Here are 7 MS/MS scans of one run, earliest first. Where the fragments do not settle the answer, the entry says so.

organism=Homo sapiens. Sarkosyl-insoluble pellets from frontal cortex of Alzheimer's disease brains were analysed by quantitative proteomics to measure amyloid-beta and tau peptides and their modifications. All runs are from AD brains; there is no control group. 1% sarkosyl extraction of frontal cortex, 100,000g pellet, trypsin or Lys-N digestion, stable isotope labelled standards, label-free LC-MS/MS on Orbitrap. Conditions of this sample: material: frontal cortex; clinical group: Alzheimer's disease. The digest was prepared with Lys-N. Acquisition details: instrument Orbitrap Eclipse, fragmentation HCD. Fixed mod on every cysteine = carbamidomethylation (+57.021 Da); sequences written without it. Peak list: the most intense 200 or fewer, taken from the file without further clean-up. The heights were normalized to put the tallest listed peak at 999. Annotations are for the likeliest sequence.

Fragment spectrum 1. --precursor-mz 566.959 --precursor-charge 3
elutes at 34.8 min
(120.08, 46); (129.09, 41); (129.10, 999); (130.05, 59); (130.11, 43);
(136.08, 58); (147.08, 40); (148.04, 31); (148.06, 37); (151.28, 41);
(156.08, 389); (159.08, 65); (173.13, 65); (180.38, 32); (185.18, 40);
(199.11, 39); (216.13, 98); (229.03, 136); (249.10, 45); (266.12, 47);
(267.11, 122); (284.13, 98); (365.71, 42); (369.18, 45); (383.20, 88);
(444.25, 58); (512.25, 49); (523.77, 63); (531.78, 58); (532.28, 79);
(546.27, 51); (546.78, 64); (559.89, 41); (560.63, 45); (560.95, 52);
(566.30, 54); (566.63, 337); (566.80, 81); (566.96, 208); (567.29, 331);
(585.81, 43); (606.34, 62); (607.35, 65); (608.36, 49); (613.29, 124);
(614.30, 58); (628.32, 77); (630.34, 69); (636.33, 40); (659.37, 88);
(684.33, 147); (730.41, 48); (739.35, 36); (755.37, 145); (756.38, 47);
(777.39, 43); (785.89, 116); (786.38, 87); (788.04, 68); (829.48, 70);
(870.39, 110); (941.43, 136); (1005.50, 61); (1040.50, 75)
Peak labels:
y1+	156.08
y2+	284.13
y3+	383.20
y4+	512.25
y5+	613.29
y6+	684.33
y7+	755.37
y8+	870.39
y9+	941.43
y10+	1040.50
y12++	628.32
y15++	785.89
b2+	216.13
b4+	444.25
b6+	659.37
b8+	829.48
y2-H2O+	266.12
y2-NH3+	267.11
b2-NH3+	199.11
b12-NH3++	585.81
precursor-H2O+++	560.95
y7+ 13C	756.38
y15++ 13C	786.38
Peptide: KSIDSKVADAATEVQH, probability 99%
Order not shown by the fragments: I3-D4, S5-K6

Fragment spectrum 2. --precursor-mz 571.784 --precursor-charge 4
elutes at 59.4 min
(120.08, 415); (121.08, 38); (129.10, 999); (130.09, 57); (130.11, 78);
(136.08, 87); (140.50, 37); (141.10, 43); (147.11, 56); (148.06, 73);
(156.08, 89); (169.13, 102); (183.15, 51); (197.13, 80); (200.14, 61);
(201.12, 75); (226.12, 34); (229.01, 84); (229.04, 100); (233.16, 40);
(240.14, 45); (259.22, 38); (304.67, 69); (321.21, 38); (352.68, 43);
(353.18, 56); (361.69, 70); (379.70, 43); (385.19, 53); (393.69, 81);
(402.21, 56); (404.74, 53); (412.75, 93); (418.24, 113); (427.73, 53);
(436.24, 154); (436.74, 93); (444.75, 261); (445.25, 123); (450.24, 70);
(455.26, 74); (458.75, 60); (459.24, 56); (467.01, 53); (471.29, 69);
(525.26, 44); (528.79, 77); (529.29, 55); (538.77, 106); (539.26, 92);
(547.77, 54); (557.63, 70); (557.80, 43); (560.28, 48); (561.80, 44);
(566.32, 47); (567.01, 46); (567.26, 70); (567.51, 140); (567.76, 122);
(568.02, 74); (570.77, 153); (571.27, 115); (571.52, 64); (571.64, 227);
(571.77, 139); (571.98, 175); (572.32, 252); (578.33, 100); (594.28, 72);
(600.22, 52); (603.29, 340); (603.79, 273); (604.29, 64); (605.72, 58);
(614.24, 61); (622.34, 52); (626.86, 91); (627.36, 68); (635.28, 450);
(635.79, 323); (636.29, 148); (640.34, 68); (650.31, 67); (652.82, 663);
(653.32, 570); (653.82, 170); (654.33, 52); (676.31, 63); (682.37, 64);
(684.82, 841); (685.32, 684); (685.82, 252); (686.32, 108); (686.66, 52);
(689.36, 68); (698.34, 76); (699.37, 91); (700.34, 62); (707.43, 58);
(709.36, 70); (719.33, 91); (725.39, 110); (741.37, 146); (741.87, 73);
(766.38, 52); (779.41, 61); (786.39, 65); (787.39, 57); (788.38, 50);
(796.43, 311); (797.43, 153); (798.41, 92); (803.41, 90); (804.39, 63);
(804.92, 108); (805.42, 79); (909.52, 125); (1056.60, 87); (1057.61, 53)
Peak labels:
y11++	635.28
y12++	684.82
y13++	741.37
b6+	689.36
b7+	803.41
b7++	402.21
b8++	458.75
y11-CH4SO++	603.29
y12-CH4SO++	652.82
y12-NH3++	676.31
y13-CH4SO++	709.36
b7-NH3+	786.39
b7-NH3++	393.69
b8-NH3++	450.24
imm. F	120.08
imm. F 13C	121.08
y11-CH4SO++ 13C	603.79
y11-CH4SO++ 13C2	604.29
y11++ 13C	635.79
y11++ 13C2	636.29
y12-CH4SO++ 13C	653.32
y12-CH4SO++ 13C2	653.82
y12++ 13C	685.32
y12++ 13C2	685.82
y12++ 13C3	686.32
y13++ 13C	741.87
b7-NH3+ 13C	787.39
Peptide: KVKEGM[+15.9949]NIVEAM[+15.9949]ERFGSRNG, probability 60%

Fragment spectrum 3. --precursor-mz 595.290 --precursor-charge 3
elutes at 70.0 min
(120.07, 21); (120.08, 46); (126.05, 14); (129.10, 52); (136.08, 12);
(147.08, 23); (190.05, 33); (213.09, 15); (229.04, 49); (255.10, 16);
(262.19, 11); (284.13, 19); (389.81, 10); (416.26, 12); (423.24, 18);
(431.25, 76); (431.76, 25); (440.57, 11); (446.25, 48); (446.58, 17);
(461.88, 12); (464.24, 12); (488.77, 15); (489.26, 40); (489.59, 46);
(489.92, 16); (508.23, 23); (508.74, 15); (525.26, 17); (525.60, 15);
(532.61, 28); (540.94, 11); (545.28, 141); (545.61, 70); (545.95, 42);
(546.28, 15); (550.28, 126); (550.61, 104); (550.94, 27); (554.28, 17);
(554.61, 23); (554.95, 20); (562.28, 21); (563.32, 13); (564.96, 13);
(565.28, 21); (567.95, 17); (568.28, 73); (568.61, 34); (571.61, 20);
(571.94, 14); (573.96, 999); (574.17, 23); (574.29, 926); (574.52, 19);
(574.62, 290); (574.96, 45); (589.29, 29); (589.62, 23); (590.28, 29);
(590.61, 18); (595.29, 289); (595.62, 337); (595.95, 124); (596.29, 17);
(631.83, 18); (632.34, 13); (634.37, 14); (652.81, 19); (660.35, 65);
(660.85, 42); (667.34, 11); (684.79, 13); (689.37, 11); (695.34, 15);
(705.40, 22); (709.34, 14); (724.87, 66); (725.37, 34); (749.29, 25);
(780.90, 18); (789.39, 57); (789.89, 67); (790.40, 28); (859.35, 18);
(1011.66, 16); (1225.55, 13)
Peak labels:
y2+	147.08
y4+	416.26
y5+	563.32
y6+	634.37
y7+	705.40
y8++	431.25
y9++	488.77
y12+++	446.25
y13+++	489.26
b1+	190.05
b11++	684.79
y11-NH3++	631.83
y12-NH3++	660.35
y13-NH3++	724.87
y14-NH3++	789.39
b7-CH4SO+	859.35
precursor-CH4SO+++	573.96
precursor-H2O+++	589.29
precursor+++	595.29
imm. F	120.08
y8++ 13C	431.76
y12+++ 13C	446.58
y13+++ 13C	489.59
y13+++ 13C2	489.92
precursor-CH4SO+++ 13C	574.29
precursor-CH4SO+++ 13C2	574.62
precursor-CH4SO+++ 13C3	574.96
precursor-H2O+++ 13C	589.62
precursor+++ 13C	595.62
precursor+++ 13C2	595.95
precursor+++ 13C3	596.29
y11-NH3++ 13C	632.34
y12-NH3++ 13C	660.85
y14-NH3++ 13C	789.89
y14-NH3++ 13C2	790.40
Peptide: [+42.0106]-M[+15.9949]EEGFRDRAAFIRGA, probability 99%
Order not shown by the fragments: G4-R6, I12-R13, G14-A15

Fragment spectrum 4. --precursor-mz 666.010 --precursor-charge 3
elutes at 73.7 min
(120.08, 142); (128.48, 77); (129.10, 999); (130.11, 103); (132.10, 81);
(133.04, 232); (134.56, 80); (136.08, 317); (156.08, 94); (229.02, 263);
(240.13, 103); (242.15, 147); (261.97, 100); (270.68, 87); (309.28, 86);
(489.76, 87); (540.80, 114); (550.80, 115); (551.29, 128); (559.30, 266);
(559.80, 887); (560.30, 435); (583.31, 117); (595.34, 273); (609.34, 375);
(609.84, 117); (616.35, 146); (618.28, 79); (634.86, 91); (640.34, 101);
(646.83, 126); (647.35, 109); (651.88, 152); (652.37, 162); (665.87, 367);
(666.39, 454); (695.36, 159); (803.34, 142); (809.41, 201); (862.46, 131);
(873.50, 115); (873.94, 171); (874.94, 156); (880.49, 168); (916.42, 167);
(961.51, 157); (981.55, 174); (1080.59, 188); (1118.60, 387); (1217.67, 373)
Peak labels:
y1+	132.10
y8+	880.49
y9+	981.55
y10+	1080.59
y10++	540.80
b6+	803.34
b7+	916.42
y8-H2O+	862.46
b2-NH3+	240.13
b2-H2O++	120.08
imm. C(cam)	133.04
Peptide: KQQCEELVTGTVRTFSL, probability 90%
Order not shown by the fragments: K1-E6, G10-S16

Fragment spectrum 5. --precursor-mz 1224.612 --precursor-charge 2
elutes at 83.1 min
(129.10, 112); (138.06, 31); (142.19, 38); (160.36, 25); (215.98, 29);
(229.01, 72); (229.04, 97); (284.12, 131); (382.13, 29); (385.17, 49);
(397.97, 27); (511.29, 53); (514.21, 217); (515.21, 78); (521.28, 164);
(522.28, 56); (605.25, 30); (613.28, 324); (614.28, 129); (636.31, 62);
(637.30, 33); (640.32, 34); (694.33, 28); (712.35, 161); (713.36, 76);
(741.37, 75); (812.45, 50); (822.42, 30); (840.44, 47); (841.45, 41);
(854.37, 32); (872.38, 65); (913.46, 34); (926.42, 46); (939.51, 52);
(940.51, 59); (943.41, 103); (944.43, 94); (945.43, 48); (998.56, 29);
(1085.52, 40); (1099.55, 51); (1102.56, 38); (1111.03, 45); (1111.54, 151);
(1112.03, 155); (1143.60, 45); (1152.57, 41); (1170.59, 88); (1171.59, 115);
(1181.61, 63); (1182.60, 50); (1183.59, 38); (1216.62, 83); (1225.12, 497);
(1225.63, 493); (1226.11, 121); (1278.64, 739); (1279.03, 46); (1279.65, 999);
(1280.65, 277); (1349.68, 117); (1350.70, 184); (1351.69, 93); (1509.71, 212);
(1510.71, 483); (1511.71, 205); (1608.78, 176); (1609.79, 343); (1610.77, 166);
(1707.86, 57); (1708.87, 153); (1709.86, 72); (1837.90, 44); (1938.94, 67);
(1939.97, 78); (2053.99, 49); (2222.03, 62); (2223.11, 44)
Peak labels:
y4+	521.28
y5+	636.31
y10+	1181.61
y11+	1278.64
y12+	1349.68
y13+	1509.71
y14+	1608.78
y15+	1707.86
y20++	1111.03
b5+	511.29
b7+	741.37
b8+	840.44
b9+	939.51
b10+	1099.55
b11+	1170.59
b8-H2O+	822.42
b11-H2O+	1152.57
a8+	812.45
int(PAD)	284.12
int(PADT)	385.17
int(PADTEV)	613.28
y4+ 13C	522.28
int(PADTEV) 13C	614.28
b9+ 13C	940.51
b11+ 13C	1171.59
y11+ 13C	1279.65
y11+ 13C2	1280.65
Peptide: KVPADTEVVCAPPTAYIDFARQ, probability 90%
Order not shown by the fragments: K1-V2, P3-D5, T6-E7, P13-I17, F19-Q22

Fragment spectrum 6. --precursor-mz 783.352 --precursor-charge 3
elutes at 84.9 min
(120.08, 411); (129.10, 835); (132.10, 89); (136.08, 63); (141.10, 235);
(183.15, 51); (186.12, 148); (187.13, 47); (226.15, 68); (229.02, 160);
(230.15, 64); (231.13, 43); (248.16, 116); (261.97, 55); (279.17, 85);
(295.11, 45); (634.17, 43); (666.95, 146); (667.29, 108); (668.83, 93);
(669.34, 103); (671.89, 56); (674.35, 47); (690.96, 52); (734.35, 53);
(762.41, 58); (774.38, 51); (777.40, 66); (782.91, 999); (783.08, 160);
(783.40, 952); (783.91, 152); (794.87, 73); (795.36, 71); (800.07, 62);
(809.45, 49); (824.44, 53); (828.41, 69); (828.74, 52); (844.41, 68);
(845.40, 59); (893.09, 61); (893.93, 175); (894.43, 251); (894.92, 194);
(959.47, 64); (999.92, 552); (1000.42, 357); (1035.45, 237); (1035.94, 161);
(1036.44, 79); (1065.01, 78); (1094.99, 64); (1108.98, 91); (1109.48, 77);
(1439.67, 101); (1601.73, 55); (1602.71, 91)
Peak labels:
y1+	132.10
y2+	279.17
b15++	999.92
b16++	1035.45
b17++	1108.98
b2-H2O++	120.08
b15++ 13C	1000.42
b16++ 13C	1035.94
b16++ 13C2	1036.44
b17++ 13C	1109.48
Peptide: KQSRDCFGCLREWCDAFL, probability 60%

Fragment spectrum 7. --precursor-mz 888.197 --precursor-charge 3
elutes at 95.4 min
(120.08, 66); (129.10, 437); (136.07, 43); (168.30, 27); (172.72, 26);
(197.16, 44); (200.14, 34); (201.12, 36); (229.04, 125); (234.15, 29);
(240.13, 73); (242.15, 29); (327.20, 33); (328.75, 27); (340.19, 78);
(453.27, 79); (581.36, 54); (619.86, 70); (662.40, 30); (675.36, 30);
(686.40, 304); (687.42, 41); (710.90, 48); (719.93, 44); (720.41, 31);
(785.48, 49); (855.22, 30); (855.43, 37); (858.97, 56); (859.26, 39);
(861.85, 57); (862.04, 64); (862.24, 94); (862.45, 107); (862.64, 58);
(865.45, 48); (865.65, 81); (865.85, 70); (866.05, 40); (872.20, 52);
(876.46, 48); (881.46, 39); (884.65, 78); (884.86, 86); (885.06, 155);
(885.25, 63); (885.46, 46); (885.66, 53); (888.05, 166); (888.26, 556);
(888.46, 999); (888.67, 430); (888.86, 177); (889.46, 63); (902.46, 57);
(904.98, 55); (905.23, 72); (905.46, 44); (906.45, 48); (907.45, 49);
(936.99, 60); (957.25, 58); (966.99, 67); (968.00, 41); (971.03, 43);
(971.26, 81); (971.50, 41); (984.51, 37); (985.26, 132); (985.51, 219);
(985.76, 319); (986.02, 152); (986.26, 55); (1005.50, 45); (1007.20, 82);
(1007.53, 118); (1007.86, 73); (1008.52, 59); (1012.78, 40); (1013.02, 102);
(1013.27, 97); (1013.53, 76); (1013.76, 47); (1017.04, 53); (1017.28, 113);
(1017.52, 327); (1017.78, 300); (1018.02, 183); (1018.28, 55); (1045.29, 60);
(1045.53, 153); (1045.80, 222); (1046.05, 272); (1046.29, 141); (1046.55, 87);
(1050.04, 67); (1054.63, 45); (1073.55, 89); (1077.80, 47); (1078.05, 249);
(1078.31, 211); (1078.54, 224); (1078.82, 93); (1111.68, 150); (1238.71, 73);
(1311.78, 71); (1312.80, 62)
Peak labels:
y2+	234.15
y6+	686.40
y7+	785.48
y10+	1054.63
y11+	1111.68
y13+	1311.78
b11+	1238.71
b11++	619.86
b13++	719.93
b13-H2O++	710.90
Peptide: KIKPSTLQVENISIGGVLVPLELKS, probability 90%
Order not shown by the fragments: K1-N11, G16-L18, P20-L23, K24-S25